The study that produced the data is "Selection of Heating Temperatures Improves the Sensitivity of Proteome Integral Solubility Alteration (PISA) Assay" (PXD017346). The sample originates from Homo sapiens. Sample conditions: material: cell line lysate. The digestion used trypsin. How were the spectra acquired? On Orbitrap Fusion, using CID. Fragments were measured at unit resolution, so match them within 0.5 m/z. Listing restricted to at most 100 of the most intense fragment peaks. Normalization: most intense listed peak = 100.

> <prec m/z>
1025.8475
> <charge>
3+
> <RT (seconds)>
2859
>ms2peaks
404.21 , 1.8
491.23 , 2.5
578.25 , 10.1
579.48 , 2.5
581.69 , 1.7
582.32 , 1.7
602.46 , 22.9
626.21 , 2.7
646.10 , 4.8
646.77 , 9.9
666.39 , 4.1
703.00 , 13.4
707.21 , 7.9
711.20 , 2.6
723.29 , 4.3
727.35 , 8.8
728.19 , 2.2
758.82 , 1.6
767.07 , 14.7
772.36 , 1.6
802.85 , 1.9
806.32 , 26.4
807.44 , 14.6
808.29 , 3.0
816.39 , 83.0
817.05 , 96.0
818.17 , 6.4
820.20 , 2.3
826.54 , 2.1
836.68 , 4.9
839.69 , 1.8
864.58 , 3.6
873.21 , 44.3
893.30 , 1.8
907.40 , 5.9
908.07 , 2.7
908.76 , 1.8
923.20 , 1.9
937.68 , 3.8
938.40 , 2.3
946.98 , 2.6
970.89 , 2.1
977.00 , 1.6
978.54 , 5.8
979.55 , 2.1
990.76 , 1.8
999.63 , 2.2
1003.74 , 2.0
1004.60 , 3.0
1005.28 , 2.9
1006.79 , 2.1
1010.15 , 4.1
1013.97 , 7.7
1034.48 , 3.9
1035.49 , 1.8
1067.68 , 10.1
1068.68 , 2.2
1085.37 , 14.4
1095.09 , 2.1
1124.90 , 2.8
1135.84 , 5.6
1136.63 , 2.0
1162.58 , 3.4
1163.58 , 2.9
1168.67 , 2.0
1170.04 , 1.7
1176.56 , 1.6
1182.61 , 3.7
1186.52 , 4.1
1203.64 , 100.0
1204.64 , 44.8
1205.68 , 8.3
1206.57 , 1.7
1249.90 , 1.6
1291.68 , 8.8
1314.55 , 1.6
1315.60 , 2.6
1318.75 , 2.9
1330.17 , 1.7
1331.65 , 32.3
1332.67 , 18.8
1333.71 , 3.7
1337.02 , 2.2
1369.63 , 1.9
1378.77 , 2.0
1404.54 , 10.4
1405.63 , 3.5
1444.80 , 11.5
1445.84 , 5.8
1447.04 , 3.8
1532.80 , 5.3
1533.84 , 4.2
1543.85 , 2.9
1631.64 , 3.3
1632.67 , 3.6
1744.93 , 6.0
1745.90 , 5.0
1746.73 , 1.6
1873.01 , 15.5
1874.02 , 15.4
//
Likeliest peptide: [TMT6plex]-QEDGFPMQELQVLQPQASLESSTQR (confident)
Modifications: a TMT 6/10/11-plex tag on the N-terminus
Molecular formula: C128[13C]4H212N35[15N]O46S
Monoisotopic mass: 3074.5182 Da
Mass error: +0.8 ppm
Explained intensity: 70%
Cleavages seen: 14 of 24
Protein: Glutamine and serine-rich protein 1 (QSER1, Q2KHR3)
Organism: Homo sapiens
Order taken from the database: Q1-F5, P6-M7, P15-Q16, S18-L19, S22-R25
Labelled peaks: 491.23 [y4] | 578.25 [y5] | 602.46 [b3 or y11^2] | 646.77 [b9^2] | 666.39 [y12^2] | 703.00 [b10^2] | 707.21 [y6] | 767.07 [b11^2] | 806.32 [b5] | 807.44 [b5 M+1] | 816.39 [b12^2] | 836.68 [y15^2] | 873.21 [b13^2] | 907.40 [y8] | 978.54 [y9] | 979.55 [y9 M+1] | 1034.48 [b7] | 1035.49 [b7 M+1] | 1085.37 [b17^2] | 1135.84 [y20^2] | 1162.58 [b8] | 1163.58 [b8 M+1] | 1186.52 [y11-NH3] | 1203.64 [y11] | 1204.64 [y11 M+1] | 1291.68 [b9] | 1331.65 [y12] | 1332.67 [y12 M+1] | 1404.54 [b10] | 1405.63 [b10 M+1] | 1444.80 [y13] | 1445.84 [y13 M+1] | 1532.80 [b11] | 1533.84 [b11 M+1] | 1543.85 [y14] | 1631.64 [b12] | 1632.67 [b12 M+1] | 1744.93 [b13] | 1745.90 [b13 M+1] | 1873.01 [b14] | 1874.02 [b14 M+1]